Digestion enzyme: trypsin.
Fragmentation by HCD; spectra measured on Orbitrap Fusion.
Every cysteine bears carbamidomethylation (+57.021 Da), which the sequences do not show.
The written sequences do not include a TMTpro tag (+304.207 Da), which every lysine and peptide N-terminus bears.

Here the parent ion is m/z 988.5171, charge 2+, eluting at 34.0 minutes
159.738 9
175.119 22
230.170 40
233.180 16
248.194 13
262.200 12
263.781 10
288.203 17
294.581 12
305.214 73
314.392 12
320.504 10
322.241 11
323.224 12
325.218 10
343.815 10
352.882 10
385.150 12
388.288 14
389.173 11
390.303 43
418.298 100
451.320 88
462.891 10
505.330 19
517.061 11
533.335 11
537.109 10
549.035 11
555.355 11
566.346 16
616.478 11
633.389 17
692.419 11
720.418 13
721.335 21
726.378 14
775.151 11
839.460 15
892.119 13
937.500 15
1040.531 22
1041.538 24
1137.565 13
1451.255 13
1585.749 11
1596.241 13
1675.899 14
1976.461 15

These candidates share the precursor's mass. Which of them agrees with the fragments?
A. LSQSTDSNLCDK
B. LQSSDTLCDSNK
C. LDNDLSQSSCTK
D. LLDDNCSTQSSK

A: LSQSTDSNLCDK.

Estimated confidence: 99%
Fragment matches: [(418.30, "b1"), (451.32, "y1"), (305.21, "tag ion"), (390.30, "a1"), (1041.54, "y6 13C"), (1040.53, "y6"), (505.33, "b2"), (633.39, "b3"), (566.35, "y2"), (839.46, "y4"), (726.38, "y3"), (720.42, "b4"), (1137.57, "b8")]